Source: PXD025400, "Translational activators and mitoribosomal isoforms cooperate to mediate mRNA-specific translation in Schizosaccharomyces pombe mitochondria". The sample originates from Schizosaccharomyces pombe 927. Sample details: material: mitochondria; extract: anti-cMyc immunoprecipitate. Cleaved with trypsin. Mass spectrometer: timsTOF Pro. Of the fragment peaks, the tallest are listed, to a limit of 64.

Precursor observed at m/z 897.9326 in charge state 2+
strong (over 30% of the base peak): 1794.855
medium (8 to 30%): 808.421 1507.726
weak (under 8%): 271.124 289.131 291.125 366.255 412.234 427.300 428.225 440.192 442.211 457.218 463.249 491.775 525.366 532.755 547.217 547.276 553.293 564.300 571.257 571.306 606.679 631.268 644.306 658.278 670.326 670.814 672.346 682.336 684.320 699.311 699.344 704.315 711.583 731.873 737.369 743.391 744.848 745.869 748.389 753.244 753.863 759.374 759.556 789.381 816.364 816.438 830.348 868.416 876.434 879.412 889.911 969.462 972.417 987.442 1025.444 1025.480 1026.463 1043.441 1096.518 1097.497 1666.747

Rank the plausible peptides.
KC(cam)PALEAGC(cam)PFTNTTK
Estimated probability: 99%

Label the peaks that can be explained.
b2-H2O at 271.124 | b2 at 289.131 | b4-NH3 at 440.192 | internal C(cam)PAL at 442.211 | b4 at 457.218 | y4 at 463.249 | y5-NH3 at 547.276 | y5 at 564.300 | b6-NH3 at 682.336 | b6 at 699.344 | y14-H2O^2 at 744.848 | y14^2 at 753.863 | y7 at 808.421 | b15-NH3^2 at 816.364 | b9 at 987.442 | y9 at 1025.480 | y10 at 1096.518 | y15 at 1666.747 | prec at 1794.855

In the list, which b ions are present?
b2, b4, b6 and b9.

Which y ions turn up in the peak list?
y4, y5, y7, y9, y10, y14 and y15.

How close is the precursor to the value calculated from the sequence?
Error +3.7 ppm vs. calculated m/z 897.9293.

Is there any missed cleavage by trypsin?
1; cleavage was missed after K1.